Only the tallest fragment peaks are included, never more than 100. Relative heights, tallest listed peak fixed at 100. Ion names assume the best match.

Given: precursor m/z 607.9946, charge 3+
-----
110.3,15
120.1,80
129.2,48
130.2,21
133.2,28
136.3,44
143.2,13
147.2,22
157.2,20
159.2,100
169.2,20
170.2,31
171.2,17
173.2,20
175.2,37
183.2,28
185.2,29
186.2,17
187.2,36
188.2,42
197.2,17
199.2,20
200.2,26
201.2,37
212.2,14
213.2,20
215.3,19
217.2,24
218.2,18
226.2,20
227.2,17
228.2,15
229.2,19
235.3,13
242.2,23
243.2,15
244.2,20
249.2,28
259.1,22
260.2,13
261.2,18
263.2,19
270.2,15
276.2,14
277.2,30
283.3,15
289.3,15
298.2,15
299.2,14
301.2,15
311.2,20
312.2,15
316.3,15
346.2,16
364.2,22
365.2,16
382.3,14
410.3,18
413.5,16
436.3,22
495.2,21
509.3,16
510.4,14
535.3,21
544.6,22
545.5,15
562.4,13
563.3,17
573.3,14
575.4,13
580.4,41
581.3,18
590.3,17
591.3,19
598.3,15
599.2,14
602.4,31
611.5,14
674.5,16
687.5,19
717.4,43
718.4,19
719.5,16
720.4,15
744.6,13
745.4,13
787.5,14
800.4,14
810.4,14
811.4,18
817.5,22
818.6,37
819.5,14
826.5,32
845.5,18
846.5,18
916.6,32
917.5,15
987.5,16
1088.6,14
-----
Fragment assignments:
  120.1 immonium F
  157.2 y1-H2O
  159.2 a2
  175.2 y1
  187.2 b2 or y3++
  580.4 y12++
  602.4 y6
  687.5 y14++
  717.4 y7
  718.4 y7 isotope
  817.5 b8-H2O
  818.6 y16++
  845.5 y8
  916.6 y9
  917.5 y9 isotope
  987.5 y10
  1088.6 y11
Ranking:
* SVFDTLATAAKN[Deamidated]GTAVVR (99%)
PTMs: deamidation on N12
Chemical formula: C79H132N22O27
From protein: asparaginase (ansB, A0A9Q6ZPE1)
Location: 274-291
Taxon: Escherichia coli
Order not fixed by the main ion series: S1-V2, F3-D4, T5-L6, G13-V17

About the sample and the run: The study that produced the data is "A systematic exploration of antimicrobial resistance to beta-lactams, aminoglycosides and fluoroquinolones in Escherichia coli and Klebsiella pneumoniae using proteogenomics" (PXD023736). The sample under study is from Escherichia coli. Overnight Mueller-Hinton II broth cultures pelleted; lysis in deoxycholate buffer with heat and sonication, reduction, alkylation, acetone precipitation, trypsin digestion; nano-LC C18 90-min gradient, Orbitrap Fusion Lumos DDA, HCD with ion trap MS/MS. Sample details: material: cell pellet; medium: Mueller-Hinton II broth; time: overnight culture. Peptides were generated by digestion with trypsin. The instrument in this experiment was Orbitrap Fusion Lumos; ions were fragmented by HCD. Fragments were measured at unit resolution, so match them within 0.5 m/z.